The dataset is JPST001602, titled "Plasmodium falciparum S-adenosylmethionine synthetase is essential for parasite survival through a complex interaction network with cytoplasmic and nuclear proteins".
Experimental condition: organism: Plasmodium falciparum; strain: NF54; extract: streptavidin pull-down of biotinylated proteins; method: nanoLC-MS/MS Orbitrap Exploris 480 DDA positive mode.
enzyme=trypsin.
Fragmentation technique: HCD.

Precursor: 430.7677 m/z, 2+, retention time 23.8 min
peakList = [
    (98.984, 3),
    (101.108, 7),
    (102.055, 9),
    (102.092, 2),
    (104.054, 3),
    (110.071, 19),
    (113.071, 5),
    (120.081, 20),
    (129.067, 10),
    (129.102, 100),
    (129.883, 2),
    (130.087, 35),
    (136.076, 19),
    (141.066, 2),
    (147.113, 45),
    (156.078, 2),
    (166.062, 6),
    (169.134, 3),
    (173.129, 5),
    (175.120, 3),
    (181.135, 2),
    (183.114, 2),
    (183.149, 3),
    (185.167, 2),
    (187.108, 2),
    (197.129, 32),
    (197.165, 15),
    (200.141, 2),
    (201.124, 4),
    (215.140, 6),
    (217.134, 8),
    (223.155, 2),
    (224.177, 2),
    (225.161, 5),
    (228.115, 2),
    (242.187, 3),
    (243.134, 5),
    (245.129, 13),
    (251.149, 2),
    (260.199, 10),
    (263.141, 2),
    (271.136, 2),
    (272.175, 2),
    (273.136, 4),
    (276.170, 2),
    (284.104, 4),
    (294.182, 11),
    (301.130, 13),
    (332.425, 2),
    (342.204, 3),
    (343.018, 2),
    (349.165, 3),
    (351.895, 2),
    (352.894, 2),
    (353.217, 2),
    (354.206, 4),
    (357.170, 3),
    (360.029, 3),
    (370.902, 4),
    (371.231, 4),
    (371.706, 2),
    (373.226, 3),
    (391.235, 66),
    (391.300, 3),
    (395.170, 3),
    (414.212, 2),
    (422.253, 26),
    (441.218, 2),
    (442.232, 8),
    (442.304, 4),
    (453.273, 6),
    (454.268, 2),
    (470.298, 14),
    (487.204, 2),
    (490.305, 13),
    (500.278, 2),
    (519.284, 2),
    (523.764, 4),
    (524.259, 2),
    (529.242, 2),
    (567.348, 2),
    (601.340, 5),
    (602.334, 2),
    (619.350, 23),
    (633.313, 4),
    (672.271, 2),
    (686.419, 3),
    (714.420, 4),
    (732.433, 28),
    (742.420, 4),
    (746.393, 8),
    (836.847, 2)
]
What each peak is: a1 (101.108) | imm. E (102.055) | imm. F (120.081) | y1-H2O (129.102) | y1-NH3 (130.087) | y1 (147.113) | internal VP-CO (169.134) | internal VP (197.129) | internal IE-CO (215.140) | internal PF-CO (217.134) | b2-H2O (224.177) | b2-NH3 (225.161) | b2 (242.187) | internal IE (243.134) | internal PF (245.129) | y2-H2O (276.170) | y2 (294.182) | internal IEV (342.204) | b3-H2O (353.217) | b3-NH3 (354.206) | b3 (371.231) | y3-H2O (373.226) | y3 (391.235) | prec-NH3++ (422.253) | a4 (442.304) | b4-NH3 (453.273) | b4 (470.298) | y4 (490.305) | b5 (567.348) | y5-H2O (601.340) | y5 (619.350) | b6 (714.420) | y6 (732.433)
Potential peptides:
  KIEVPFK: 0.99
Mass error: +4.8 ppm
Share of listed intensity explained: 68%
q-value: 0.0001